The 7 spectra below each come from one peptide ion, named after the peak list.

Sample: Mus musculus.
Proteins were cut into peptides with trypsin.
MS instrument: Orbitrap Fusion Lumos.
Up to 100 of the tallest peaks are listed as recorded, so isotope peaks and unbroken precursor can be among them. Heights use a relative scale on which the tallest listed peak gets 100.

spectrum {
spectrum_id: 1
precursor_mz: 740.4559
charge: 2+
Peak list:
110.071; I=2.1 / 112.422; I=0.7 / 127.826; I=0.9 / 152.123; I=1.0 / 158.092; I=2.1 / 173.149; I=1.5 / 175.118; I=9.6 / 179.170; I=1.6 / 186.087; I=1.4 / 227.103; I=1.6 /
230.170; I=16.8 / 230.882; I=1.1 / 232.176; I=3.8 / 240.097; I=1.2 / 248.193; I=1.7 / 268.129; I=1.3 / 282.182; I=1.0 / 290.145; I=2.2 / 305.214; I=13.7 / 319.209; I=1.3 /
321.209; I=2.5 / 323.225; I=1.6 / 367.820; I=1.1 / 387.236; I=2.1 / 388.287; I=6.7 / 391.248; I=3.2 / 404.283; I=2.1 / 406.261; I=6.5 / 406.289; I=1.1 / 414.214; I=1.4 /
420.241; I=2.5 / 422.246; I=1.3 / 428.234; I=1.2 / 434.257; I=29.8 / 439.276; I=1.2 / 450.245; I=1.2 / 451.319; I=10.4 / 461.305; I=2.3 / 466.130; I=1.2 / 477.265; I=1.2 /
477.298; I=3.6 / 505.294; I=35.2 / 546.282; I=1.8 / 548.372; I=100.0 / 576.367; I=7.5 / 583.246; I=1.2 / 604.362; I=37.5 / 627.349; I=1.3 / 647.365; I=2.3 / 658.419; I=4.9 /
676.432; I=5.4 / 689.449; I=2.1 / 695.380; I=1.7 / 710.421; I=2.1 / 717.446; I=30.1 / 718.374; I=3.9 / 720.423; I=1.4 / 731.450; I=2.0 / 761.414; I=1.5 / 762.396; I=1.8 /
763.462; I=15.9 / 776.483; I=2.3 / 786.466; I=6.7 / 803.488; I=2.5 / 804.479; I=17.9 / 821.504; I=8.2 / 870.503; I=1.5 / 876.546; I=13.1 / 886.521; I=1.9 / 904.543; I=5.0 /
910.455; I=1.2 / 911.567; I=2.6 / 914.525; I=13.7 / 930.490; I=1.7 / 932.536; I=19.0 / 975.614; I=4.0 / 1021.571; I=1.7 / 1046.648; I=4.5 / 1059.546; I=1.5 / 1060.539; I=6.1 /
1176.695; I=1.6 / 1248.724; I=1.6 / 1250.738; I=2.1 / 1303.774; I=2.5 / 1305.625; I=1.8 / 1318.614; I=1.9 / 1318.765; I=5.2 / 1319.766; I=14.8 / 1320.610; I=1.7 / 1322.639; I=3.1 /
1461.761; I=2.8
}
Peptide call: [TMTpro]-EAVLSQPK[TMTpro]
Match probability: 99%
Identified fragments: 305.214 tag ion, 406.261 a1, 434.257 b1, 451.319 y1, 477.298 a2, 505.294 b2, 548.372 y2, 576.367 a3, 604.362 b3, 658.419 y3-H2O, 676.432 y3, 689.449 a4, 717.446 b4, 731.450 p-H2O++, 763.462 y4, 776.483 a5, 786.466 b5-H2O, 804.479 b5, 876.546 y5, 904.543 a6, 914.525 b6-H2O, 932.536 b6, 975.614 y6, 1046.648 y7

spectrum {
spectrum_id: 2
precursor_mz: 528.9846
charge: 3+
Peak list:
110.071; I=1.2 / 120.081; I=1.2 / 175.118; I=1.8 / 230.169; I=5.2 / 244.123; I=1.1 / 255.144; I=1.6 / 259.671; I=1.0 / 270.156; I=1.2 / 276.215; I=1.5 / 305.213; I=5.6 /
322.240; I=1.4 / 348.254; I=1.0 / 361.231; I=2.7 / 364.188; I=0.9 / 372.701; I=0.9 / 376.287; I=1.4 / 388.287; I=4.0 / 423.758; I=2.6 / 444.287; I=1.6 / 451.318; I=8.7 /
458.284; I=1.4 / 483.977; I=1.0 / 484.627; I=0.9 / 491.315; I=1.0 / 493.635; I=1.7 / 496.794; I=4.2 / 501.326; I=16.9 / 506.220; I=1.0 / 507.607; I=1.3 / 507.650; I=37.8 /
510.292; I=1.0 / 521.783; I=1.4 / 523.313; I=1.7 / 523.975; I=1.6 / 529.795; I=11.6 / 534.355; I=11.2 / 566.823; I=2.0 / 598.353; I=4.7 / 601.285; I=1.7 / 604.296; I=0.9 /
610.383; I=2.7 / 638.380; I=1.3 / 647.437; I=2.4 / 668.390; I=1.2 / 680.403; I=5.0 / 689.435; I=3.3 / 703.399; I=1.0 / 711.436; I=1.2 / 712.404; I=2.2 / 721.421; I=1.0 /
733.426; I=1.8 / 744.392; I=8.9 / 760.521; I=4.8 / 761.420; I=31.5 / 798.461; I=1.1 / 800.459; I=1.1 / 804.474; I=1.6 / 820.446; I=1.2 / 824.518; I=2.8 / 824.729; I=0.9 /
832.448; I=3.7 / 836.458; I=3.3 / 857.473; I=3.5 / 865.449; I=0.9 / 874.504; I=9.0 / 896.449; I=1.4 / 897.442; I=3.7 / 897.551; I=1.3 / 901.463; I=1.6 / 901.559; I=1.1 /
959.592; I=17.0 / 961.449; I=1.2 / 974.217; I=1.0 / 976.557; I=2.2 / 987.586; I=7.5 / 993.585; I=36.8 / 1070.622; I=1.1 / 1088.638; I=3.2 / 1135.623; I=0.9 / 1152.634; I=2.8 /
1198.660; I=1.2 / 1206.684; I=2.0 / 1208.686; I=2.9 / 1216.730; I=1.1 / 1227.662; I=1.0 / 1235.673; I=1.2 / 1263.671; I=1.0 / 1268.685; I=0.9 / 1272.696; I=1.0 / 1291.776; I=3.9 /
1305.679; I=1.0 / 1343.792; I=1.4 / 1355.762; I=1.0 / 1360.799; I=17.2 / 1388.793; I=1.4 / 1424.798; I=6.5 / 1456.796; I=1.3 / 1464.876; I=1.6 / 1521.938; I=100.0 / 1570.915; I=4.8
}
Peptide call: [TMTpro]-RGQDLIM[Oxidation]K[TMTpro]
Match probability: 99%
Identified fragments: 259.671 b2++, 305.213 tag ion, 372.701 b4-NH3++, 451.318 y1, 507.650 p-CH4SO+++, 534.355 y2-CH4SO, 598.353 y2, 647.437 y3-CH4SO, 711.436 y3, 733.426 a4, 744.392 b4-NH3, 760.521 y4-CH4SO, 761.420 b4, 824.518 y4, 857.473 b5-NH3, 874.504 b5, 959.592 a6, 987.586 b6, 1070.622 b7-CH4SO

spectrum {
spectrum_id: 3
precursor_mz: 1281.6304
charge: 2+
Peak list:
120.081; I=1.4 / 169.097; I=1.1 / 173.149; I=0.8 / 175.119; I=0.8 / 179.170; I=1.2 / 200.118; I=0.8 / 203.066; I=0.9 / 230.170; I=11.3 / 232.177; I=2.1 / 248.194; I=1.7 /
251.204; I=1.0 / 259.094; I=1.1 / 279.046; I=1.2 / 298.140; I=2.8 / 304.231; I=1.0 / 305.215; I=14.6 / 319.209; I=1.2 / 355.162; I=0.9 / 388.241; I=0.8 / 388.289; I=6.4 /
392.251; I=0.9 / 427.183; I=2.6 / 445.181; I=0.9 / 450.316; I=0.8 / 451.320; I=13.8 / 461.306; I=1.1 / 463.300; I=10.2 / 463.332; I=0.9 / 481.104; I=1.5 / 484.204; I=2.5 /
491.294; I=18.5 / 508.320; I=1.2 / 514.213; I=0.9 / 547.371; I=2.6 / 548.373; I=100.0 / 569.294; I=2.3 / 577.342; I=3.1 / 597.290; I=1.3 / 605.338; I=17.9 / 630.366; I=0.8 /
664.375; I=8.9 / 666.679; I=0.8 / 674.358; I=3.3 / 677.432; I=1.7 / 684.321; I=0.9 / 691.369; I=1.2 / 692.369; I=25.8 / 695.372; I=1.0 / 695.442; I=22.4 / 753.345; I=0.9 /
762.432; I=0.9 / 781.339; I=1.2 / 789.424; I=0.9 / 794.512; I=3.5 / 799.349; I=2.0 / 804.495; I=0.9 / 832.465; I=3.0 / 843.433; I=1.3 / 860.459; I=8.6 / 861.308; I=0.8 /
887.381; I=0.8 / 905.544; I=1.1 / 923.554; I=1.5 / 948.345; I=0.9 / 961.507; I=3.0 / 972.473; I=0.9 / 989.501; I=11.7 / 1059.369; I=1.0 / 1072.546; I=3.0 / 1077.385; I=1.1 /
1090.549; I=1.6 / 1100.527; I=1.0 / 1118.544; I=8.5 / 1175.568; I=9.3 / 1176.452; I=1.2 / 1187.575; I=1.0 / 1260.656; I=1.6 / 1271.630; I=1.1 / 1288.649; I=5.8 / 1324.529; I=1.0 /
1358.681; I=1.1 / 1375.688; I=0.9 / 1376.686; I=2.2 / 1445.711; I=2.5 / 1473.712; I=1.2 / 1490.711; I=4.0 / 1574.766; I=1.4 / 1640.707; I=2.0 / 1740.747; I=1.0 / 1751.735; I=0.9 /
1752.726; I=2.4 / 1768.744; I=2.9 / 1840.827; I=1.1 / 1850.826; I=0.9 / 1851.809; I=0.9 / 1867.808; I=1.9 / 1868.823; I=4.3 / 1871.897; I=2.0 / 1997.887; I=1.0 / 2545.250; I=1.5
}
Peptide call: [+304.2071]-WNSPAEEGLSDC[+45.9877]EVFPK[+304.2071]
Match probability: 90%
Identified fragments: 120.081 imm F, 169.097 internal PA, 203.066 internal SD, 259.094 internal EE, 279.046 internal C[+45.9877]E, 298.140 internal PAE, 305.215 tag ion, 427.183 internal PAEE, 451.320 y1, 463.300 a1, 481.104 internal SDC[+45.9877]E, 484.204 internal PAEEG, 491.294 b1, 548.373 y2, 577.342 a2, 597.290 internal PAEEGL, 605.338 b2, 664.375 a3, 674.358 b3-H2O, 677.432 y3-H2O, 692.369 b3, 695.442 y3, 789.424 b4, 794.512 y4, 832.465 a5, 843.433 b5-NH3, 860.459 b5, 905.544 y5-H2O, 923.554 y5, 961.507 a6, 972.473 b6-NH3, 989.501 b6, 1072.546 y6, 1090.549 a7, 1100.527 b7-H2O, 1118.544 b7, 1175.568 b8, 1187.575 y7, 1260.656 a9, 1271.630 b9-NH3, 1288.649 b9, 1375.688 b10, 1490.711 b11, 1740.747 a13, 1751.735 b13-NH3, 1768.744 b13, 1867.808 b14

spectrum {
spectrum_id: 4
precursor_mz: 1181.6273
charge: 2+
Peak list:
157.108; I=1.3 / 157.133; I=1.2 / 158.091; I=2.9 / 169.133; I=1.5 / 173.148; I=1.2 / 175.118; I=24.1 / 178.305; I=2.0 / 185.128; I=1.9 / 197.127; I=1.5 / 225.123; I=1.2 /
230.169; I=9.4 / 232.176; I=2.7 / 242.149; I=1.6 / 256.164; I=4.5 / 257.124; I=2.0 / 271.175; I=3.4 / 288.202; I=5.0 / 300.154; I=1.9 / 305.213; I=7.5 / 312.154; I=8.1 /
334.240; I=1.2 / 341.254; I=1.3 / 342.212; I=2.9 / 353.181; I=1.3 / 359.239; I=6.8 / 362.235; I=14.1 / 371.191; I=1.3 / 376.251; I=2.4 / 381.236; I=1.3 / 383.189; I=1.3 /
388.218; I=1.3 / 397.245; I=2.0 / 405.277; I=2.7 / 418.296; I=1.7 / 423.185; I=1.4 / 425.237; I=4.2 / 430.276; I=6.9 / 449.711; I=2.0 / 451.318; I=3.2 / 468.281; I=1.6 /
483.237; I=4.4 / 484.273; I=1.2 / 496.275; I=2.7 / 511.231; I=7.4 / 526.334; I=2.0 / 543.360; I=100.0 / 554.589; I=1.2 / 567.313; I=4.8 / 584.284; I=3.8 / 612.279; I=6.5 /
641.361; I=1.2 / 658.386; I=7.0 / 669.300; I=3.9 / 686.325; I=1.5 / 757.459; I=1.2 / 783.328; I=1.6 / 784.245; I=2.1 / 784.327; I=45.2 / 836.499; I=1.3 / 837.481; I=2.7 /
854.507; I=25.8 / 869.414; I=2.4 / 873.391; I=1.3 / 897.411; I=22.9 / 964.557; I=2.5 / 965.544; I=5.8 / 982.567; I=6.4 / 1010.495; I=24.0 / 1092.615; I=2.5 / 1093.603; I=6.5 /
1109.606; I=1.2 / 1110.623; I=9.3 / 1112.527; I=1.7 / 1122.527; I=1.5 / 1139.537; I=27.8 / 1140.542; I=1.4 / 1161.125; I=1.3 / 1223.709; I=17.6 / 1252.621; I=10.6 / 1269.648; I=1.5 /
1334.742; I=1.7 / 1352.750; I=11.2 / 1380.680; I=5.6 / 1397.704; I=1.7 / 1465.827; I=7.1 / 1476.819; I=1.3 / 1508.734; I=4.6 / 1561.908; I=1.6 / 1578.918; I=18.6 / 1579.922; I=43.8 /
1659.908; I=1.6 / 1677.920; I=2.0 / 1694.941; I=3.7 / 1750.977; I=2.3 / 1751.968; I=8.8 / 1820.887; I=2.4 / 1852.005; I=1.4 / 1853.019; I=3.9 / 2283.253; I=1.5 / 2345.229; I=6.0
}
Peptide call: [+304.2071]-GC[+45.9877]TGDLLEIQQPVDLAALR
Match probability: 90%
Identified fragments: 157.108 y1-H2O, 157.133 internal LA-CO, 158.091 y1-NH3, 169.133 internal PV-CO, 175.118 y1, 185.128 internal LA, 197.127 internal PV, 242.149 internal IQ, 256.164 internal LAA, 257.124 internal QQ, 271.175 y2-NH3, 288.202 y2, 300.154 internal DLA, 305.213 tag ion, 312.154 internal PVD, 334.240 a1, 342.212 y3-NH3, 353.181 internal EIQ-H2O, 359.239 y3, 362.235 b1, 371.191 internal EIQ, 425.237 internal PVDL, 430.276 y4, 483.237 a2, 484.273 internal LEIQ, 496.275 internal PVDLA, 511.231 b2, 526.334 y5-NH3, 543.360 y5, 567.313 internal PVDLAA, 584.284 a3, 612.279 b3, 641.361 y6-NH3, 658.386 y6, 669.300 b4, 757.459 y7, 784.327 b5, 836.499 y8-H2O, 837.481 y8-NH3, 854.507 y8, 869.414 a6, 897.411 b6, 964.557 y9-H2O, 965.544 y9-NH3, 982.567 y9, 1010.495 b7, 1092.615 y10-H2O, 1093.603 y10-NH3, 1110.623 y10, 1139.537 b8, 1140.542 b8 iso1, 1223.709 y11, 1252.621 b9, 1334.742 y12-H2O, 1352.750 y12, 1380.680 b10, 1465.827 y13, 1508.734 b11, 1578.918 y14, 1750.977 y16, 1852.005 y17

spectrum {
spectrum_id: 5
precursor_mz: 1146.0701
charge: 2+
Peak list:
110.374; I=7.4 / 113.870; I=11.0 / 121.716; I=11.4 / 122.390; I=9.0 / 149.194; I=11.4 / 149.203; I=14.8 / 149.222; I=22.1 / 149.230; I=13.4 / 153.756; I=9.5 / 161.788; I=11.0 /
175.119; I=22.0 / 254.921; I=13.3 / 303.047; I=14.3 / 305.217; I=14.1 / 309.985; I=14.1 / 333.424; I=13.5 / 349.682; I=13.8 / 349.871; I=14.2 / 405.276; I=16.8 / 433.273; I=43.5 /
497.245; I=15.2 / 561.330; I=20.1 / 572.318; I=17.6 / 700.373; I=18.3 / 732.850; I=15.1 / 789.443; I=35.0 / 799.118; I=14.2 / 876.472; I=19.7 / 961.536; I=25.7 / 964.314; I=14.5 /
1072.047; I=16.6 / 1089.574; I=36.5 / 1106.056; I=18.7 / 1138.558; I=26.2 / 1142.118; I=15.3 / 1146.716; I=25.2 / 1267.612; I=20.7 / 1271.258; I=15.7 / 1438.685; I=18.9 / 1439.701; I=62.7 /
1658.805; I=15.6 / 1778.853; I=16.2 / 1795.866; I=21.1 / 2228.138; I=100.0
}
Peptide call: [TMTpro]-QQLDSFDEFIQM[Oxidation]SVQR
Match probability: 90%
Identified fragments: 175.119 y1, 305.217 tag ion, 405.276 a1, 433.273 b1, 561.330 b2, 572.318 y5-CH4SO, 700.373 y6-CH4SO, 789.443 b4, 876.472 b5, 1089.574 y9-CH4SO, 1267.612 b8

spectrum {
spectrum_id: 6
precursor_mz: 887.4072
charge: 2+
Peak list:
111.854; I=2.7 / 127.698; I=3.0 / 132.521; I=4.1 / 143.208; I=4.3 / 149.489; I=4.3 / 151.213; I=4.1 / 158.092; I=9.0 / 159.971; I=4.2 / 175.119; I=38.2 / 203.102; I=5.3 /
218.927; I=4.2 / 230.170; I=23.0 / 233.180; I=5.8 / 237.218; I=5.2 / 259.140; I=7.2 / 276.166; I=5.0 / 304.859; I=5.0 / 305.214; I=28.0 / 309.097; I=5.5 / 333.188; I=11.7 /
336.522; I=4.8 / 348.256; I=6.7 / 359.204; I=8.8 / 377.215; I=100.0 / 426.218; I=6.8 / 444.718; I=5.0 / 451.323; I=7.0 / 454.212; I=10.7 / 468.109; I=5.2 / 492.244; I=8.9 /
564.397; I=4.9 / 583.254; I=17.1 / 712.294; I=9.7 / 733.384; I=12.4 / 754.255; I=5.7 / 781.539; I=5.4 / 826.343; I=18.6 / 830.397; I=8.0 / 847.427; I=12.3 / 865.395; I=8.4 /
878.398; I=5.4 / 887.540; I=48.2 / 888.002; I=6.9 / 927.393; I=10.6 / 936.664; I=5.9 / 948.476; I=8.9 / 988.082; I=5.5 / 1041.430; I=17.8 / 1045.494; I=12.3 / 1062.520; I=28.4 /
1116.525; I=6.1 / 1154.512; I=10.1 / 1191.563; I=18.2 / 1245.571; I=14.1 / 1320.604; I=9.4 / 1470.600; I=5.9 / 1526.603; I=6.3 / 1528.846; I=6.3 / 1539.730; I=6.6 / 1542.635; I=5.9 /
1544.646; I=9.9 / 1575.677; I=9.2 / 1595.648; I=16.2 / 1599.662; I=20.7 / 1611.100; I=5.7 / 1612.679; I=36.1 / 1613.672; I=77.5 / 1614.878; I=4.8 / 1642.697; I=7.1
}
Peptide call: [+304.2071]-C[+45.9877]EENTNLQDTTR
Match probability: 90%
Identified fragments: 158.092 y1-NH3, 175.119 y1, 203.102 internal TT, 259.140 y2-NH3, 276.166 y2, 305.214 tag ion, 359.204 y3-H2O, 377.215 y3, 426.218 a1, 454.212 b1, 492.244 y4, 583.254 b2, 712.294 b3, 733.384 y6, 826.343 b4, 830.397 y7-NH3, 847.427 y7, 878.398 p-H2O++, 927.393 b5, 948.476 y8, 1041.430 b6, 1045.494 y9-NH3, 1062.520 y9, 1154.512 b7, 1191.563 y10, 1320.604 y11

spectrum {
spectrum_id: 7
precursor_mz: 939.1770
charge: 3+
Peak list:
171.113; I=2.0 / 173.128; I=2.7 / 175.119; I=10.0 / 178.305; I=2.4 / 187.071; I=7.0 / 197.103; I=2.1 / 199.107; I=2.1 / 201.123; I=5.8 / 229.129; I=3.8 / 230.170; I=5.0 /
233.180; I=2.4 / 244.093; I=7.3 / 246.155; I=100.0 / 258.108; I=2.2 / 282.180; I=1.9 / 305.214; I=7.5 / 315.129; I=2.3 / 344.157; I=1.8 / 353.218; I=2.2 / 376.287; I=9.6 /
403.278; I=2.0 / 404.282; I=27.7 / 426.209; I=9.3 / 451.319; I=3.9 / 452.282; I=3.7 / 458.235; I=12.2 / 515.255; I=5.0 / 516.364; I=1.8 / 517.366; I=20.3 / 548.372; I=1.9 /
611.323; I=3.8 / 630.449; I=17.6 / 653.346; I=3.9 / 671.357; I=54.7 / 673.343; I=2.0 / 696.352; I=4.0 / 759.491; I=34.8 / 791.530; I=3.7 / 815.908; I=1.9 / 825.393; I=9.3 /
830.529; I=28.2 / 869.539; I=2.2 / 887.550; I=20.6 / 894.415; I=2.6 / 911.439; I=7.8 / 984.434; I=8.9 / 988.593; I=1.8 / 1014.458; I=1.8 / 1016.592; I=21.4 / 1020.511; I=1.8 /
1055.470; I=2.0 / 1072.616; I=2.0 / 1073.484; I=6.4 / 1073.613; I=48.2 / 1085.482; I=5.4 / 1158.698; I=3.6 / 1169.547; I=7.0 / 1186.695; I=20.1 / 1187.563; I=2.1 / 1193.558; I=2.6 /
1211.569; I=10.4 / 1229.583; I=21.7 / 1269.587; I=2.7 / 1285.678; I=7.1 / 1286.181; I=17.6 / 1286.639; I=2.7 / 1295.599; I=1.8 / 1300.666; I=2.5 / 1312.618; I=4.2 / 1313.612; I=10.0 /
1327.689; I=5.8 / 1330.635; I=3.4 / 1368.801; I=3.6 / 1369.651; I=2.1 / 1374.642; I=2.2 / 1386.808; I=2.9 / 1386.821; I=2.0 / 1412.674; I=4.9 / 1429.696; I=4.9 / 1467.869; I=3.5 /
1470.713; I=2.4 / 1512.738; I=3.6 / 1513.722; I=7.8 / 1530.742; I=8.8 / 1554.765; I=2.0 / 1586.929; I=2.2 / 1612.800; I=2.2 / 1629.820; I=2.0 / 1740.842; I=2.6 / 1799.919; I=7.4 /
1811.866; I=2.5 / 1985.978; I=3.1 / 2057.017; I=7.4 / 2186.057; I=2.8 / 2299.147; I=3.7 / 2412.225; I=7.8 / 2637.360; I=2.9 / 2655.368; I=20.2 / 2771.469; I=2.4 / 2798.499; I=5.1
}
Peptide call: [TMTpro]-VLLEAGEGLVTVTPTTGSDGRPDAR
Match probability: 99%
Identified fragments: 171.113 internal GL, 173.128 internal VT-CO, 175.119 y1, 187.071 internal GE, 199.107 internal TP, 201.123 internal VT, 229.129 y2-NH3, 244.093 internal GEG, 246.155 y2, 258.108 internal EAG, 305.214 tag ion, 315.129 internal AGEG, 344.157 y3-NH3, 376.287 a1, 404.282 b1, 426.209 internal DGRP, 458.235 y4, 517.366 b2, 630.449 b3, 653.346 y6-H2O, 671.357 y6, 759.491 b4, 830.529 b5, 869.539 b6-H2O, 887.550 b6, 988.593 a7, 1014.458 y10-NH3, 1016.592 b7, 1073.613 b8, 1158.698 a9, 1186.695 b9, 1211.569 y12-H2O, 1229.583 y12, 1285.678 b23++, 1286.181 b23++ iso1, 1312.618 y13-H2O, 1313.612 y13-NH3, 1330.635 y13, 1368.801 b11-H2O, 1386.821 b11, 1412.674 y14-NH3, 1429.696 y14, 1467.869 b12-H2O, 1512.738 y15-H2O, 1513.722 y15-NH3, 1530.742 y15, 1586.929 b13, 1612.800 y16-NH3, 1629.820 y16, 1799.919 y18, 1985.978 y20, 2057.017 y21, 2186.057 y22, 2299.147 y23, 2412.225 y24